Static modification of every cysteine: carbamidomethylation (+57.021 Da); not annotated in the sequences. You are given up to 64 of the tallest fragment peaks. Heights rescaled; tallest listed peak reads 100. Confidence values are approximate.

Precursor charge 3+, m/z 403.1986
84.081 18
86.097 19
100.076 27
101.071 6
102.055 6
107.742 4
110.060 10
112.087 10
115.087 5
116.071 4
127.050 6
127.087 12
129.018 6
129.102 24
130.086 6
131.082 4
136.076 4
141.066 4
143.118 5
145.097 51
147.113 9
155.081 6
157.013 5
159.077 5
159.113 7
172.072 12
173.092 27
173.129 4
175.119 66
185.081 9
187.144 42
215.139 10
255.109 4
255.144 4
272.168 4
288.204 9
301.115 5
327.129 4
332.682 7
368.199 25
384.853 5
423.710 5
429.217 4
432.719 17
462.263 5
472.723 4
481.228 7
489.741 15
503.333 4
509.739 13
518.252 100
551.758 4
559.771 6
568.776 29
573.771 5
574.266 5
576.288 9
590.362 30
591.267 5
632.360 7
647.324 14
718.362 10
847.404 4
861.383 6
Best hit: ATGNEAAFRDR
Probability correct: 99%
Other possibilities: n/a
Modified residues: none; Precursor error: -0.1 ppm; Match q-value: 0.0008; Source protein: Hyaluronan/mRNA-binding protein domain-containing protein (ASPBRDRAFT_51804, A0A1L9UWQ5); Organism: Aspergillus brasiliensis; Observed mass: 1206.574 Da; Stretches of unproven order: A7-D10
Marked peaks:
84.081 18 n/a
86.097 19 n/a
100.076 27 n/a
101.071 6 n/a
102.055 6 imm. E
107.742 4 n/a
110.060 10 n/a
112.087 10 imm. R-NH3
115.087 5 n/a
116.071 4 n/a
127.050 6 n/a
127.087 12 n/a
129.018 6 n/a
129.102 24 n/a
130.086 6 n/a
131.082 4 internal-TG-CO
136.076 4 n/a
141.066 4 internal-TG-H2O
143.118 5 n/a
145.097 51 a2+
147.113 9 n/a
155.081 6 b2-H2O+
157.013 5 n/a
159.077 5 internal-TG
159.113 7 n/a
172.072 12 internal-GN
173.092 27 b2+
173.129 4 n/a
175.119 66 y1+
185.081 9 n/a
187.144 42 n/a
215.139 10 n/a
255.109 4 n/a
255.144 4 n/a
272.168 4 n/a
288.204 9 n/a
301.115 5 internal-GNE
327.129 4 b4-NH3+
332.682 7 y5++
368.199 25 y6++
384.853 5 n/a
423.710 5 y7-H2O++
429.217 4 y3-NH3+
432.719 17 y7++
462.263 5 n/a
472.723 4 n/a
481.228 7 y8-NH3++
489.741 15 y8++
503.333 4 n/a
509.739 13 y9-NH3++
518.252 100 y9++
551.758 4 n/a
559.771 6 y10-H2O++
568.776 29 y10++
573.771 5 n/a
574.266 5 n/a
576.288 9 y4-NH3+
590.362 30 n/a
591.267 5 n/a
632.360 7 n/a
647.324 14 y5-NH3+
718.362 10 y6-NH3+
847.404 4 y7-NH3+
861.383 6 n/a

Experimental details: Sample source (organism): Aspergillus brasiliensis CBS 101740. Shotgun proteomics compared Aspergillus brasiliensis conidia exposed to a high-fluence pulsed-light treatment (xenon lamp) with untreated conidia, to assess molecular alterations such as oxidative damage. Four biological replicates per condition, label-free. Digest: trypsin. The data come from Q Exactive HF.